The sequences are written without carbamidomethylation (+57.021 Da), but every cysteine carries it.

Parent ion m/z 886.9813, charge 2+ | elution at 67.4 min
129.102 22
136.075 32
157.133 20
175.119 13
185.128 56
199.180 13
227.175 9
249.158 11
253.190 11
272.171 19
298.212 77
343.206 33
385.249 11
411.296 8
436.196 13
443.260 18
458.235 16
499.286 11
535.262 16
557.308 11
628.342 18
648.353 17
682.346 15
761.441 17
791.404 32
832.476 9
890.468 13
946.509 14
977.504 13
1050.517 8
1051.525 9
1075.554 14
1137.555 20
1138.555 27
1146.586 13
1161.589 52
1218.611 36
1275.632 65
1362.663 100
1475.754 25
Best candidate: AIIISGGPSSVYAVDAPR
ID confidence: very strong, 99%
Not ruled out: none
Modified residues: none
Elemental formula: C79H129N21O25
Calculated monoisotopic mass: 1771.9468 Da
Precursor error: +0.7 ppm
Bonds covered: 15 of 17
Protein: GMP synthase (glutamine-hydrolyzing) (A0A7M7QSJ6)
Residues: 75-92
Species: Nasonia vitripennis
Labelled peaks:
129.102 22 unknown
136.075 32 immonium Y
157.133 20 a2
175.119 13 y1
185.128 56 b2
199.180 13 int(II-CO)
227.175 9 int(II)
249.158 11 unknown
253.190 11 unknown
272.171 19 y2
298.212 77 b3
343.206 33 y3
385.249 11 unknown
411.296 8 b4
436.196 13 unknown
443.260 18 unknown
458.235 16 y4
499.286 11 unknown
535.262 16 unknown
557.308 11 y5
628.342 18 y6
648.353 17 unknown
682.346 15 unknown
761.441 17 unknown
791.404 32 y7
832.476 9 unknown
890.468 13 y8
946.509 14 unknown
977.504 13 y9
1050.517 8 unknown
1051.525 9 unknown
1075.554 14 unknown
1137.555 20 unknown
1138.555 27 unknown
1146.586 13 unknown
1161.589 52 y11
1218.611 36 y12
1275.632 65 y13
1362.663 100 y14
1475.754 25 y15
Probable second peptide in the scan: GSGKIPAFNM[Oxidation]SYNQAENALLVCTR/3 at m/z 886.44, with 436.196 y3 | 443.260 b5 | 535.262 y4 | 648.353 y5 | 832.476 y7 | 946.509 y8 | 1075.554 y9 | 1146.586 y10

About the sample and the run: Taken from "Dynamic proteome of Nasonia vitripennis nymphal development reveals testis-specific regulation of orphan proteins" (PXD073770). Sample organism: Nasonia vitripennis. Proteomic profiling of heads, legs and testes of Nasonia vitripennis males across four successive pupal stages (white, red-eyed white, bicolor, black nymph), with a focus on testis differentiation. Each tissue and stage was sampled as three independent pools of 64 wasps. Protein digestion was performed with trypsin. The instrument in this experiment was Q Exactive HF.